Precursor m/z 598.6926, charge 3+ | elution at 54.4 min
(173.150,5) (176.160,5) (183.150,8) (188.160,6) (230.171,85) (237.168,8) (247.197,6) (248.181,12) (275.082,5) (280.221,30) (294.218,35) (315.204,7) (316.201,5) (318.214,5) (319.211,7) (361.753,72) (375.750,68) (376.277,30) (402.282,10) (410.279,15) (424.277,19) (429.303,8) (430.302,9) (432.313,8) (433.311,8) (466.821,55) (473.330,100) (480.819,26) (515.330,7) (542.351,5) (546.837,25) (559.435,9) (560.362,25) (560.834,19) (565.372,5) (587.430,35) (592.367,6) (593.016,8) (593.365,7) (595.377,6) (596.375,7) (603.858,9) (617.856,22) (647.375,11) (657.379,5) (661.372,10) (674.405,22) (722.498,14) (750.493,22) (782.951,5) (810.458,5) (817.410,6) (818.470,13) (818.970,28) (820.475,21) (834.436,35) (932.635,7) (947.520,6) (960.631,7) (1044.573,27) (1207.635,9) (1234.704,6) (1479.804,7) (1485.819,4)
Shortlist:
1. (tmt)-K(tmt)YPIC(cam)NSPK(tmt) (almost certain)
Mods: a TMT 6/10/11-plex tag on the N-terminus, a TMT 6/10/11-plex tag on K1, carbamidomethylation on C5 and a TMT 6/10/11-plex tag on K9 | Formula: C73[13C]12H139N16[15N]3O20S | Mass error: +4.5 ppm | Share of listed intensity explained: 60% | Cleavages seen: 8 of 8 | Protein match: Receptor-type tyrosine-protein phosphatase zeta (Ptprz1, B9EKR1) | Residues: 52-60 | Protein's organism: Mus musculus | Residues whose order the peaks leave open: none
Annotation: y1 +K(tmt) (376.28), y2 +P (473.33), y2^2+ (237.17), y3 +S (560.36), y4 +N (674.41), y5 +C(cam) (834.44), y6 +I (947.52), y7 +P (1044.57), y8 +Y (1207.64), b1 +(tmt)-K(tmt) (587.43), b1^2+ (294.22), b2 +Y (750.49), b2^2+ (375.75), b3^2+ +P (424.28), b4 +I (960.63), b4^2+ (480.82), b5^2+ +C(cam) (560.83), b6 +N (1234.70), b6^2+ (617.86), b7^2+ +S (661.37), y3-H2O (542.35), y4-NH3 (657.38), y5-NH3 (817.41), a1 (559.44), a2 (722.50), a4 (932.64), precursor-NH3^3+ (593.02), C(cam)N internal (275.08), tag ion (230.17)

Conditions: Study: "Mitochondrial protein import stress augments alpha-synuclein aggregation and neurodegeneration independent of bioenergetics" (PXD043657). The biological material was derived from Mus musculus. Experimental condition: material: spinal cord, Triton X-100 insoluble fraction; extract: 0.5% Triton X-100 insoluble fraction. Proteolysis: trypsin. Mass spectrometer used: Orbitrap Fusion Lumos.